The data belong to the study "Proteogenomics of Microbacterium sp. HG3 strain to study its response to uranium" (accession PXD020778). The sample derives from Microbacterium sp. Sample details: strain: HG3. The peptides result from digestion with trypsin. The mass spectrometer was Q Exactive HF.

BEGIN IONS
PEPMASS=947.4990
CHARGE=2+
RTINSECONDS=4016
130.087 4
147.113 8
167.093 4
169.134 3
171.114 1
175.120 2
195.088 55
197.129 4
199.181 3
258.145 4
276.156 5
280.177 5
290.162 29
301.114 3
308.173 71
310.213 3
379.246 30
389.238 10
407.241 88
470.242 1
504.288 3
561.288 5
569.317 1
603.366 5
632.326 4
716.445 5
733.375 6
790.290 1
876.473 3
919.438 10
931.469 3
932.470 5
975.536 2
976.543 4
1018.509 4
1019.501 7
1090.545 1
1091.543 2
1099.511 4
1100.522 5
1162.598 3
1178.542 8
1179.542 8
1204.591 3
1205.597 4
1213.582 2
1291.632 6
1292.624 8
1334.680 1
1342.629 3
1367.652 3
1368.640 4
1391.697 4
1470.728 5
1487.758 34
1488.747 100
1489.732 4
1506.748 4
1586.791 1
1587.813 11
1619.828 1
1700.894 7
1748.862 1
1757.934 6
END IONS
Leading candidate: HGLVPVIC[Carbamidomethyl]VGETAGDLEK (0.90)
Molecular formula: C82H136N22O27S
Error: +8.9 ppm
Bonds covered: 14 of 17
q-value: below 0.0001
From protein: Triosephosphate isomerase (tpiA, A0AAJ5VDT3)
Observed mass: 1892.983 Da
Assigned peaks:
- y1-NH3, 130.087
- y1, 147.113
- a2, 167.093
- internal VP-CO, 169.134
- internal GL, 171.114
- b2, 195.088
- internal VP, 197.129
- y2-H2O, 258.145
- y2, 276.156
- a3, 280.177
- b3-H2O, 290.162
- b3, 308.173
- internal LVP, 310.213
- a4, 379.246
- y3, 389.238
- b4, 407.241
- internal PVIC[Carbamidomethyl], 470.242
- b5, 504.288
- y5, 561.288
- b6, 603.366
- y6, 632.326
- b7, 716.445
- y7, 733.375
- b8, 876.473
- y9, 919.438
- b9, 975.536
- y10, 1018.509
- y11, 1178.542
- y11 M+1, 1179.542
- y12, 1291.632
- y14-NH3, 1470.728
- y14, 1487.758
- y15, 1586.791